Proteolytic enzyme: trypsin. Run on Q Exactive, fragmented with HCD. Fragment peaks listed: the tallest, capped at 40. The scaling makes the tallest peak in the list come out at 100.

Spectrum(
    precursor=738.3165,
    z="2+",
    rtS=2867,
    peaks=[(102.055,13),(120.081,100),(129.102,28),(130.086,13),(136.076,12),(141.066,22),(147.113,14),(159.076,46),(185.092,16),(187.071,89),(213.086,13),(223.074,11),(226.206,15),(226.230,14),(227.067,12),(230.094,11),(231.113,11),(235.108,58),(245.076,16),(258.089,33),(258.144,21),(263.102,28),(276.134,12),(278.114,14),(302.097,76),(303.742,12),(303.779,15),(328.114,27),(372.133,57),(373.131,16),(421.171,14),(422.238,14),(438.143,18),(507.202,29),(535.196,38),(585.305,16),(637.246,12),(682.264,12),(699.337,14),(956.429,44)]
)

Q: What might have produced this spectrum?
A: GEDFAPC(+57.02)NYFQK, 99%

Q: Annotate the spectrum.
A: 147.113 (y1), 422.238 (y3), 585.305 (y4), 699.337 (y5), 956.429 (y7), 187.071 (b2), 302.097 (b3), 129.102 (y1-18), 130.086 (y1-17), 258.144 (y2-17), 159.076 (a2), 227.067 (internal ED-18), 230.094 (internal PC(+57.02)-28), 235.108 (internal DF-28), 245.076 (internal ED), 258.089 (internal PC(+57.02)), 263.102 (internal DF), 276.134 (internal FQ), 278.114 (internal NY), 372.133 (internal PC(+57.02)N), 438.143 (internal C(+57.02)NY), 535.196 (internal PC(+57.02)NY), 682.264 (internal PC(+57.02)NYF), 102.055 (imm. E), 120.081 (imm. F), 136.076 (imm. Y)

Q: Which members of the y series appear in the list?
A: y1, y3, y4, y5 and y7.

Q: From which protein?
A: Cytochrome c oxidase subunit 6B1 (CG14235-RA, C1C592), residues 85 to 96; number of other genes with the same peptide: 1.

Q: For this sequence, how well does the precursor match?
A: Theoretical m/z = 738.3166, thus error = -0.2 ppm.

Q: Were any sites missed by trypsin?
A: No missed cleavages.